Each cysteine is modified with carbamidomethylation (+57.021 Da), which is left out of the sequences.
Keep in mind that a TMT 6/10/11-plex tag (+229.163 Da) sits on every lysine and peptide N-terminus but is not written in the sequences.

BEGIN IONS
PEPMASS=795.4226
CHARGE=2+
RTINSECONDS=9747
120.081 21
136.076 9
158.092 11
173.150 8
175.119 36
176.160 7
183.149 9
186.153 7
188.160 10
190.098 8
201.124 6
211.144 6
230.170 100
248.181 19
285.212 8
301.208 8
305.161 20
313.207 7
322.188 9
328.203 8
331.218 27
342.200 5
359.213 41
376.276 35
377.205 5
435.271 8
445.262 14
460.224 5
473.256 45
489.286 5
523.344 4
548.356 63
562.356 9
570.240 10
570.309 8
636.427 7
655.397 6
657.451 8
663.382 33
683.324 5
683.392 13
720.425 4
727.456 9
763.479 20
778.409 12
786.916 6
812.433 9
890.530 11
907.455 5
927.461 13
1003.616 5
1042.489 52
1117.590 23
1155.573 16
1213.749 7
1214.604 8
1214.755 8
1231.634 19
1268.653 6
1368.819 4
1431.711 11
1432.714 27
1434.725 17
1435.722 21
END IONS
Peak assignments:
230.17: cleaved tag
548.36: y4
1042.49: b7
473.26: b2
359.21: b1
175.12: y1
663.38: y5
331.22: a1
1117.59: y9
120.08: imm. F
305.16: y2-NH3
1231.63: y10
1155.57: b8
445.26: a2
683.39: b4
927.46: b6
778.41: y6
158.09: y1-NH3
570.24: int(PIEDD)
322.19: y2
183.15: int(PI-CO)
812.43: b5
570.31: b3
1214.60: y10-NH3
435.27: y3
786.92: parent-NH3^2
1268.65: b9
211.14: int(PI)
655.40: a4
683.32: int(PIEDDL)
907.46: y7
342.20: int(DLI)
Likeliest peptide: ENPIEDDLIFR (0.99)
Modified residues: only the fixed ones
Formula: C68[13C]4H113N16[15N]O23
Bond coverage: 10 of 10
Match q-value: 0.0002
Protein match: Tripartite motif-containing protein 2 (TRIM2, Q9C040)
Observed mass: 1588.831 Da
Order not fixed by the main ion series: none

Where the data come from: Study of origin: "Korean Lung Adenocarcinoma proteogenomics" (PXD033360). This one is from Homo sapiens. The sample: material: lung tissue; clinical group: never-smoker lung adenocarcinoma without EGFR or ALK alteration; extract: tryptic peptides, high-pH reversed-phase fraction, global proteome; fraction: 13. Digested with trypsin. Fragmentation by HCD; spectra measured on Q Exactive.